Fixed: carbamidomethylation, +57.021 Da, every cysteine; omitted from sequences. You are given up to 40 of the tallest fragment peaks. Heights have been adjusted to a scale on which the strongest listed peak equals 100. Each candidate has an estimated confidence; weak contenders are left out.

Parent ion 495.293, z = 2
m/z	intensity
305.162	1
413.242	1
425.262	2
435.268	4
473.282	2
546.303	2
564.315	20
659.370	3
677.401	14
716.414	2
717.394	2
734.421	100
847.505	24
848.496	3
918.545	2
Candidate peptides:
1. LAAGIELFR (prob. 99%)
Bond coverage: 4 of 8; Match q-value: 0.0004; Measured neutral mass: 988.571 Da; Order not shown by the fragments: L1-A3, L7-R9
Ion assignments: y2-NH3 = 305.16; GIEL internal = 413.24; y3 = 435.27; y4-H2O = 546.30; y4 = 564.32; y5 = 677.40; y6-H2O = 716.41; y6-NH3 = 717.39; y6 = 734.42

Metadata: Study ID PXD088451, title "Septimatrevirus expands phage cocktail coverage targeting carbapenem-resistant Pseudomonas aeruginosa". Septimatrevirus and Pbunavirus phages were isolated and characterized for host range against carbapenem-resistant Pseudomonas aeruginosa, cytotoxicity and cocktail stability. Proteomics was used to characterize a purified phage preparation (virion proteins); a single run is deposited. Proteolysis: trypsin. The mass spectrometer was timsTOF HT.